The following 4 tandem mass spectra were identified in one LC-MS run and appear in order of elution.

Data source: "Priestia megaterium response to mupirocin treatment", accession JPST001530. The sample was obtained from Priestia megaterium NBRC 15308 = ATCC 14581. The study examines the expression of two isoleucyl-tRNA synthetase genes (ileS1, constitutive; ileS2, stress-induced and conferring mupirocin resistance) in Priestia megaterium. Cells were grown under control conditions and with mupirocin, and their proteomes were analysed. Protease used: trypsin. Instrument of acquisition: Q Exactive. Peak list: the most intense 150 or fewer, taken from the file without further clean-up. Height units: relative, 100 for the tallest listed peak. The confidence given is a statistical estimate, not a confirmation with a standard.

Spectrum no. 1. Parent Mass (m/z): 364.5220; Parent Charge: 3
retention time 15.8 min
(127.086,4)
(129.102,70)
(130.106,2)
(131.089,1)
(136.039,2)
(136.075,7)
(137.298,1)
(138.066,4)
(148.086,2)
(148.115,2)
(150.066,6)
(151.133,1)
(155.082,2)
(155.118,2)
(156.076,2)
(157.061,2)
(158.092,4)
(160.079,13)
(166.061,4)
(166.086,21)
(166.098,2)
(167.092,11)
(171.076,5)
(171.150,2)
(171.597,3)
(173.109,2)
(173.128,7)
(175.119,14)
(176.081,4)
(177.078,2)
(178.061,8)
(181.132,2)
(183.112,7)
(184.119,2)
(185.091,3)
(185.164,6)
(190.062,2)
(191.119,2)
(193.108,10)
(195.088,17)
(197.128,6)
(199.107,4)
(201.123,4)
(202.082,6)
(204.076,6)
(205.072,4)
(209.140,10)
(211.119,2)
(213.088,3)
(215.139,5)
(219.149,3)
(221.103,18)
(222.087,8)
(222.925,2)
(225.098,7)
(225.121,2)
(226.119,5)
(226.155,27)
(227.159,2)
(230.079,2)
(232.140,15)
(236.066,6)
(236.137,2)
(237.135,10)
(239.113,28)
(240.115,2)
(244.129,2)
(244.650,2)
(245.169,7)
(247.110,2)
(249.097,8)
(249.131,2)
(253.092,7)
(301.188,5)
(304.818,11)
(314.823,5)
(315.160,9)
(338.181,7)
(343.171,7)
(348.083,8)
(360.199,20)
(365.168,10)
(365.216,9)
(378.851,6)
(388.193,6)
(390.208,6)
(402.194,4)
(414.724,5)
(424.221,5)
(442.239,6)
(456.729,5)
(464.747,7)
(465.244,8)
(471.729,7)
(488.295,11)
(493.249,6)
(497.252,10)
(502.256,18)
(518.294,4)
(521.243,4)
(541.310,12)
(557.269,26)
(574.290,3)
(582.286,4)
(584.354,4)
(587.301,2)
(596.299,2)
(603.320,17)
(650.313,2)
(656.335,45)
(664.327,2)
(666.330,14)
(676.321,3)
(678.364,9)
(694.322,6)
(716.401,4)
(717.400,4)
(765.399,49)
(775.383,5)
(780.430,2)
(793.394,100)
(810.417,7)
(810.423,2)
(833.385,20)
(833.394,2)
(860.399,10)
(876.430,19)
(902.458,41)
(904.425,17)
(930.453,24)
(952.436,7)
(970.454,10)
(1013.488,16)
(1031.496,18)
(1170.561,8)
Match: VM[+15.9949]EIDKQGR 90%
Calculated monoisotopic mass: 1090.5441 Da; Precursor mass error: +0.1 ppm; Observed mass: 1090.544 Da
Peak assignments:
* 360.199 = y3
* 603.320 = y5
* 232.140 = y2
* 175.119 = y1
* 488.295 = y4
* 183.112 = b2-64
* 343.171 = y3-17
* 158.092 = y1-17
* 716.401 = y6
* 236.137 = y4-17(2+)
* 244.650 = y4(2+)
* 247.110 = b2

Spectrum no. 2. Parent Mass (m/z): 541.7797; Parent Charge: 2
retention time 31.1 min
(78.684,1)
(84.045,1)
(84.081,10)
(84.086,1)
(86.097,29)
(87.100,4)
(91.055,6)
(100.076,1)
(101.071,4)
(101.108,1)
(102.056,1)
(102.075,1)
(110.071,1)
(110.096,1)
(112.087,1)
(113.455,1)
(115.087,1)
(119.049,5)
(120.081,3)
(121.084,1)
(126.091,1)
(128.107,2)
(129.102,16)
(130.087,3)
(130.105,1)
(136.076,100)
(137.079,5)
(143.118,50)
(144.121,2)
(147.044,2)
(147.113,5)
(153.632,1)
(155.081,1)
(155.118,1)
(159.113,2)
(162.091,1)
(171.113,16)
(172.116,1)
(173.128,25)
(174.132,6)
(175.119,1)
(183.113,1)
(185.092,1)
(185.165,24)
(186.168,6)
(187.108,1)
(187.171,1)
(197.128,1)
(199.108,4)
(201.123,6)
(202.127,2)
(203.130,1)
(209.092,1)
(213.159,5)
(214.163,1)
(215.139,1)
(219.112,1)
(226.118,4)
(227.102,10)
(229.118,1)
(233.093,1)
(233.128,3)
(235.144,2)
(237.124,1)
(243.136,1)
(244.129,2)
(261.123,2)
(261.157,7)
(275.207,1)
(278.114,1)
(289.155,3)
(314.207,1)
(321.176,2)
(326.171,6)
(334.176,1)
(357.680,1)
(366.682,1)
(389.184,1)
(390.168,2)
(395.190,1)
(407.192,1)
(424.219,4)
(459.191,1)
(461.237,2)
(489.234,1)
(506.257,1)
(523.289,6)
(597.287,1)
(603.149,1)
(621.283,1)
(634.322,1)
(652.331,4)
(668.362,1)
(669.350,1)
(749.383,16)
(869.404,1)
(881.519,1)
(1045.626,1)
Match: AVYPEVYNK 99%
Calculated monoisotopic mass: 1081.5444 Da; Precursor mass error: +0.4 ppm; Observed mass: 1081.545 Da
Peak assignments:
* 136.076 = immonium Y
* 143.118 = a2
* 749.383 = y6
* 171.113 = b2
* 129.102 = y1-18
* 227.102 = internal-PE
* 84.081 = immonium K-17
* 261.157 = y2
* 201.123 = internal-EV-28
* 523.289 = y4
* 326.171 = internal-PEV
* 147.113 = y1
* 137.079 = immonium Y iso1
* 199.108 = internal-PE-28
* 424.219 = y3
* 652.331 = y5
* 130.087 = y1-17
* 233.128 = internal-YP-28
* 244.129 = y2-17
* 202.127 = internal-EV-28 iso1
* 390.168 = internal-YPE
* 261.123 = internal-YP
* 144.121 = a2 iso1
* 84.045 = immonium E-18
* 278.114 = internal-YN
* 229.118 = internal-EV
* 130.105 = y1-18 iso1
* 634.322 = y5-18
* 489.234 = internal-VYPE
* 366.682 = y6-17(2+)
* 209.092 = internal-PE-18
* 334.176 = b3
* 102.056 = immonium E
* 506.257 = y8(2+)
* 172.116 = b2 iso1
* 407.192 = y3-17
* 101.108 = immonium K
* 203.130 = internal-EV-28 iso2

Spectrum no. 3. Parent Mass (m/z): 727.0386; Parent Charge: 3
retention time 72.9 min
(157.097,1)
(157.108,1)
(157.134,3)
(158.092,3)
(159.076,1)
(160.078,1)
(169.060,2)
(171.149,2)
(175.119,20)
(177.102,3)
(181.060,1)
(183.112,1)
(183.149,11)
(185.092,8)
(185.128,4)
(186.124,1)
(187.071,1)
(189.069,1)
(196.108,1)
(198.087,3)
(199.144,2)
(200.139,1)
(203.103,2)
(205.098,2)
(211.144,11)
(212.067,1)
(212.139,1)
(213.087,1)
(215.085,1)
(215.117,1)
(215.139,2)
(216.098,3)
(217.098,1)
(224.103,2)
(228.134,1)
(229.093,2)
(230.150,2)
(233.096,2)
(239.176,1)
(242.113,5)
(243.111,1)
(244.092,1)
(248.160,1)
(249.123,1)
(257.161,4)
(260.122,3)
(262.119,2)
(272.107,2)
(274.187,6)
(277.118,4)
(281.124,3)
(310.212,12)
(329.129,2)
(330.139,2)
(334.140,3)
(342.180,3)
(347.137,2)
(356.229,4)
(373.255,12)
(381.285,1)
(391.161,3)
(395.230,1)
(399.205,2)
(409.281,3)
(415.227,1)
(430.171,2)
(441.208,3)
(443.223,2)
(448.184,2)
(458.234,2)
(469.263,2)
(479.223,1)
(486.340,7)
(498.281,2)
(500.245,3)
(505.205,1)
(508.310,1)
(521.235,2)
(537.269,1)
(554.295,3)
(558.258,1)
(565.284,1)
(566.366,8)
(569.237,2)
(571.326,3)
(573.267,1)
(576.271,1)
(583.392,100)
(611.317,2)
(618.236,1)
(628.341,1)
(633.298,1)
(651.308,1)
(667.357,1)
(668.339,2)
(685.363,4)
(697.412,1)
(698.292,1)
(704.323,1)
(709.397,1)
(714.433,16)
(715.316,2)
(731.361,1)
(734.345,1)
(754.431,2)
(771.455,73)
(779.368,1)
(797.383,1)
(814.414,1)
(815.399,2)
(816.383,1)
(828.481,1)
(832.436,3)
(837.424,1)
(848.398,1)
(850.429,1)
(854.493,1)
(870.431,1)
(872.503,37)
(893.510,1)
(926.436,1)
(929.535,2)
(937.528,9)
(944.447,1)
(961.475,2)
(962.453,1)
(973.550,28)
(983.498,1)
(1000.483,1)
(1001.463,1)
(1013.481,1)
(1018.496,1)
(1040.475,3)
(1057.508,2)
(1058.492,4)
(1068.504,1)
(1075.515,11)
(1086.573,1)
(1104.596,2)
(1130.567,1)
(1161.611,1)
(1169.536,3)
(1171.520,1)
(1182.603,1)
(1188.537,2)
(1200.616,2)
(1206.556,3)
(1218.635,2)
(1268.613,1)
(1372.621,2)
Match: KTNNLGGFEGGMTTGMPIVVR 99%
Calculated monoisotopic mass: 2178.0925 Da; Precursor mass error: +0.7 ppm; Observed mass: 2178.094 Da
Peak assignments:
* 583.392 = y5
* 771.455 = y7
* 872.503 = y8
* 973.550 = y9
* 175.119 = y1
* 714.433 = y6
* 310.212 = internal-PIV
* 373.255 = y3
* 183.149 = internal-PI-28
* 1075.515 = b11
* 211.144 = internal-PI
* 566.366 = y5-17
* 185.092 = internal-TT-18
* 486.340 = y4
* 274.187 = y2
* 242.113 = internal-TTG-18
* 277.118 = internal-FE
* 356.229 = y3-17
* 685.363 = b7
* 1058.492 = b11-17
* 257.161 = y2-17
* 554.295 = b5-17
* 832.436 = b8
* 1206.556 = b12
* 158.092 = y1-17
* 177.102 = internal-GF-28
* 409.281 = internal-PIVV
* 342.180 = internal-NNL
* 441.208 = b4-17
* 216.098 = internal-TN
* 334.140 = internal-GFE
* 198.087 = internal-TN-18
* 391.161 = internal-GGFE
* 260.122 = internal-TTG
* 571.326 = b5
* 205.098 = internal-GF
* 199.144 = internal-VV
* 171.149 = internal-VV-28
* 961.475 = b9
* 399.205 = internal-GMPI
* 1057.508 = b11-18
* 230.150 = b2
* 443.223 = internal-TNNL
* 1104.596 = y10
* 262.119 = internal-GGF
* 1188.537 = b12-18
* 1218.635 = y12
* 233.096 = internal-MT
* 458.234 = b4
* 347.137 = internal-GGMT
* 1200.616 = y12-18
* 668.339 = b7-17
* 754.431 = y7-17
* 330.139 = internal-TNN
* 229.093 = internal-NN
* 203.103 = internal-TT
* 611.317 = b6-17
* 815.399 = b8-17
* 169.060 = internal-EG-18
* 215.085 = internal-MT-18
* 159.076 = internal-TG
* 189.069 = internal-GM
* 814.414 = b8-18
* 1018.496 = b10
* 228.134 = internal-NL
* 944.447 = b9-17
* 628.341 = b6
* 200.139 = internal-NL-28
* 187.071 = internal-EG
* 1086.573 = y10-18
* 249.123 = internal-FE-28
* 1000.483 = b10-18
* 697.412 = y6-17
* 244.092 = internal-EGG
* 667.357 = b7-18
* 212.139 = b2-18
* 1161.611 = y11
* 854.493 = y8-18
* 1001.463 = b10-17
* 157.108 = y1-18

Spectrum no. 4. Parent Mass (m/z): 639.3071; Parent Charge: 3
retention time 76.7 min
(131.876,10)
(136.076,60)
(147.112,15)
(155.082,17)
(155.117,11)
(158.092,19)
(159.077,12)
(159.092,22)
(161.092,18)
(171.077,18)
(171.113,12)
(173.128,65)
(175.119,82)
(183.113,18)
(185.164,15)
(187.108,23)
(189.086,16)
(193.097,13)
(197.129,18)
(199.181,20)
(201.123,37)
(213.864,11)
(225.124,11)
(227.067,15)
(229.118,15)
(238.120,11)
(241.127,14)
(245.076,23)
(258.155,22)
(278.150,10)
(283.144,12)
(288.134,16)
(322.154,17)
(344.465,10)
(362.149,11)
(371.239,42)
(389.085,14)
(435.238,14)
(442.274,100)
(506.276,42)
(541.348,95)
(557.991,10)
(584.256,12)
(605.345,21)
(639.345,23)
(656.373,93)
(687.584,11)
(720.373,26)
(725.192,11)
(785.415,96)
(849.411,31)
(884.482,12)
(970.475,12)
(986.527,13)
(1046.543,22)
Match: TSTGFSTGGATVEDVALM[+15.9949]R 90%
Calculated monoisotopic mass: 1914.8993 Da; Precursor mass error: +0.1 ppm; Observed mass: 1914.899 Da
Peak assignments:
* 442.274 = y4-64
* 785.415 = y7-64
* 541.348 = y5-64
* 656.373 = y6-64
* 175.119 = y1
* 506.276 = y4
* 371.239 = y3-64
* 849.411 = y7
* 720.373 = y6
* 258.155 = y2-64
* 605.345 = y5
* 158.092 = y1-17
* 161.092 = a2
* 171.077 = b2-18
* 322.154 = y2
* 189.086 = b2
* 435.238 = y3
* 884.482 = y8-64